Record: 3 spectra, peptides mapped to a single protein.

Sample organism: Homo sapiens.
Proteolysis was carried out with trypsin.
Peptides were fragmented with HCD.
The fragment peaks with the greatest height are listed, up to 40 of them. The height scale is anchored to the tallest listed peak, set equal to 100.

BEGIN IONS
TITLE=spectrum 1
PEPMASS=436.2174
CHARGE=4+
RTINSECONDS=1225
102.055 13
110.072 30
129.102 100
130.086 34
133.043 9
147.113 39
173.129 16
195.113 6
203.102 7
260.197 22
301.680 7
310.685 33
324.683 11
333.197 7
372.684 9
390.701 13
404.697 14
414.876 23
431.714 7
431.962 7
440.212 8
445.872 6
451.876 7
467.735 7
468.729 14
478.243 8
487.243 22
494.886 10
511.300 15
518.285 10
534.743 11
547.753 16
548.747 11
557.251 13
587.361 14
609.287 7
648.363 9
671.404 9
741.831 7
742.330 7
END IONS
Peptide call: IRGPSHC(cam)AGC(cam)KEEIK (prob. 0.99)
Peak assignments:
129.102  y1-18
147.113  y1
130.086  y1-17
110.072  H immonium
260.197  y2
547.753  y9(2+)
511.300  b5
468.729  b9(2+)
404.697  b7(2+)
102.055  E immonium
324.683  b6(2+)
548.747  b10(2+)
494.886  b13(3+)
518.285  y4
648.363  b6
133.043  C(cam) immonium
440.212  b8(2+)
431.714  p-18(4+)
431.962  p-17(4+)
467.735  y8(2+)
742.330  b13(2+) M+1
451.876  b12(3+)
741.831  b13(2+)

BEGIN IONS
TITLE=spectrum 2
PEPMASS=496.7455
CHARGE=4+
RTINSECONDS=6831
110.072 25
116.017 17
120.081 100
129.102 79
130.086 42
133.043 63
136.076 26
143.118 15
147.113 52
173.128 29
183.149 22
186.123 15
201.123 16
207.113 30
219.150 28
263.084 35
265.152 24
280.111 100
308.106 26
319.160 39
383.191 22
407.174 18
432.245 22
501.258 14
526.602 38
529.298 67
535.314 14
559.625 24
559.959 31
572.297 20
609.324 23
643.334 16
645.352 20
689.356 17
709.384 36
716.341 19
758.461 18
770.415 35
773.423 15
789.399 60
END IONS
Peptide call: C(cam)FVC(cam)SLC(cam)RKPFPIGDK (prob. 0.99)
Peak assignments:
120.081  F immonium
280.111  a2
129.102  y1-18
529.298  y5
133.043  a1
789.399  y13(2+)
147.113  y1
130.086  y1-17
319.160  y3
526.602  y13(3+)
709.384  y12(2+)
559.959  y14(3+) M+1
173.128  internal SL-28
308.106  b2
559.625  y14(3+)
265.152  y5(2+)
609.324  y10(2+)
432.245  y4
383.191  internal PIGD
407.174  b3
201.123  internal SL
773.423  y7

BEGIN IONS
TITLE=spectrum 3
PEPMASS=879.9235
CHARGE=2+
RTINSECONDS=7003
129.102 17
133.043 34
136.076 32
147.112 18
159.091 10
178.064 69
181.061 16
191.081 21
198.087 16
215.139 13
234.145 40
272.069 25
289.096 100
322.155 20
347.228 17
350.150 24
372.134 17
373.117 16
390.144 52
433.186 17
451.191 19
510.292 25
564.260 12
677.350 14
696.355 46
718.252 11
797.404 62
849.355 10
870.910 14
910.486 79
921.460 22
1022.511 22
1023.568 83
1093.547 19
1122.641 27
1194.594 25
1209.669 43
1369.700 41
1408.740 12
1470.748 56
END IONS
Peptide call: C(cam)QTC(cam)SVILTGEYISK (prob. 0.99)
Peak assignments:
289.096  b2
1023.568  y9
910.486  y8
797.404  y7
1470.748  y13
390.144  b3
696.355  y6
1209.669  y11
1369.700  y12
234.145  y2
133.043  a1
136.076  Y immonium
1122.641  y10
510.292  y4
272.069  b2-17
147.112  y1
372.134  b3-18
129.102  y1-18
347.228  y3
373.117  b3-17
870.910  p-18(2+)
215.139  internal LT
849.355  b7

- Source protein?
  Actin-binding LIM protein 3 (ABLIM3, O94929).

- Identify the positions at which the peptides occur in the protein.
  CFVCSLCRKPFPIGDK (105-120), IRGPSHCAGCKEEIK (145-159), CQTCSVILTGEYISK (178-192).

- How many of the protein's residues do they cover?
  Covered: 46 of 683 residues = 7%.